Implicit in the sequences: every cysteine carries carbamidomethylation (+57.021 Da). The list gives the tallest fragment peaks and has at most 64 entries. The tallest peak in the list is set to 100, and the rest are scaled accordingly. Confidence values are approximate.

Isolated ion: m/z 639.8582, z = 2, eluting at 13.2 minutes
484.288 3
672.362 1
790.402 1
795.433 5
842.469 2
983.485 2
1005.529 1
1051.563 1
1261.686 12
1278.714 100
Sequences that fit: {"RVLDTSVAYVR": "90%"}
Modified residues: none | Chemical formula: C56H95N17O17 | Theoretical neutral mass: 1277.7092 Da | Precursor mass error: -5.7 ppm | Matched intensity: 87% | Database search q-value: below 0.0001 | Residues whose order the peaks leave open: R1-D4, T5-S6, V7-A8, V10-R11
Peak assignments: 484.288 b4, 672.362 b6, 795.433 y7, 842.469 b8, 1005.529 b9, 1278.714 precursor

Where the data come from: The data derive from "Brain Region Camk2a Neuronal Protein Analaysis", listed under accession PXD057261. The sample analysed here came from Mus musculus. Sample details: extract: BONCAT-labelled protein enrichment (DBCO beads). The enzyme used for digestion was trypsin. The mass spectrometer used for acquisition was timsTOF Pro.